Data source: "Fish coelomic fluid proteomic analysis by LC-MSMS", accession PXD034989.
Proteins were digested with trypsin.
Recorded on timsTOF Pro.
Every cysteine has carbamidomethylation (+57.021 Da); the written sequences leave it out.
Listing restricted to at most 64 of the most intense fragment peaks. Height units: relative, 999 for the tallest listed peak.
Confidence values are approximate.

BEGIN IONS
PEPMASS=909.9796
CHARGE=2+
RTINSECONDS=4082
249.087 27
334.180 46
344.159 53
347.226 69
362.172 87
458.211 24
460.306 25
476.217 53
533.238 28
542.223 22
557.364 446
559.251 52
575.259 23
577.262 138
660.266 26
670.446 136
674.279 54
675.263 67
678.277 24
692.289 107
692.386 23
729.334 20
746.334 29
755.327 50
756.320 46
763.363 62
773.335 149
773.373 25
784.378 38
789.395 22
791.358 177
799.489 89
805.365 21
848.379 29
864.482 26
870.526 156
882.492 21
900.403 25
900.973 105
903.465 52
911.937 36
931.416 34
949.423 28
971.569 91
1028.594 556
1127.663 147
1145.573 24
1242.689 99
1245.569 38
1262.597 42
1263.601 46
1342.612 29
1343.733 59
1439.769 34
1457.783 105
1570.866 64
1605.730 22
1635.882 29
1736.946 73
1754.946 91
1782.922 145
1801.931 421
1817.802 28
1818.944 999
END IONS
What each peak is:
347.226 y3
460.306 y4
557.364 y5
670.446 y6
799.489 y7
870.526 y8
971.569 y9
1028.594 y10
1127.663 y11
1242.689 y12
1343.733 y13
1457.783 y14
1570.866 y15
249.087 b2
362.172 b3
476.217 b4
577.262 b5
692.289 b6
791.358 b7
848.379 b8
949.423 b9
1262.597 b12
1439.769 y14-H2O
344.159 b3-H2O
458.211 b4-H2O
559.251 b5-H2O
674.279 b6-H2O
675.263 b6-NH3
784.378 b8-CH4SO
931.416 b9-H2O
1245.569 b12-NH3
1342.612 b13-NH3
334.180 a3
763.363 a7
900.973 prec-H2O 2+
1818.944 prec
1263.601 b12 13C
Interpretation: M[Oxidation]TINTDVGTAELPITVK [0.99]
Modified residues: oxidation on M1
Theoretical neutral mass: 1817.9445 Da
Matched intensity: 75%
Bonds covered: 13 of 16
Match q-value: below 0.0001